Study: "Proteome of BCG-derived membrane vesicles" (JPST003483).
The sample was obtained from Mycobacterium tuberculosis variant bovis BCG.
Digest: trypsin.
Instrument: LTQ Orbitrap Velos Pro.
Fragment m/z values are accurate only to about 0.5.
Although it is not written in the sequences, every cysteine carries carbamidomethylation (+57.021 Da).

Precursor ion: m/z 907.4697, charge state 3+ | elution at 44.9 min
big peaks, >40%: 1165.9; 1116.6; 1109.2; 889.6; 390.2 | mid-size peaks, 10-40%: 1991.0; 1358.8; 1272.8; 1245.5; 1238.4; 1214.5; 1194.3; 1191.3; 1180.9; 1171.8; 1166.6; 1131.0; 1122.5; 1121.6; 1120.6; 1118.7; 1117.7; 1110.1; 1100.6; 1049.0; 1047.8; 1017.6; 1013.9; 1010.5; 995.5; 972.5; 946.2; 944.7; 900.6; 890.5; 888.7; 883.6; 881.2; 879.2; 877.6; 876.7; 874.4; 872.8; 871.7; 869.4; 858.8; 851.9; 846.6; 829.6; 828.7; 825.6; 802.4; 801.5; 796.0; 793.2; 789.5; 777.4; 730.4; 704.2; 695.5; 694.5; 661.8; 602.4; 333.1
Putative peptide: AGM(ox)AITDIDLVEINEAFAVQVLGSAR as its M+1 isotope [0.90]
Intensity explained: 49%
Bonds covered: 15 of 25
Precursor neutral mass: 2719.387 Da (M+1 peak)
Order taken from the database: A1-I5, T6-I8, D9-L10, N14-E15, S24-R26
Assignments:
  333.1 y_3
  390.2 y_4
  602.4 y_6
  730.4 y_7
  829.6 y_8
  900.6 y_9
  1047.8 y_10
  1118.7 y_11
  851.9 y_16++
  1131.0 y_21++
  789.5 b_8
  1017.6 b_10
  1116.6 b_11
  1245.5 b_12
  1358.8 b_13
  801.5 b_15++
  946.2 b_18++
  995.5 b_19++
  1109.2 b_21++
  1165.9 b_22++
  1194.3 b_23++
  1117.7 b_11 M+1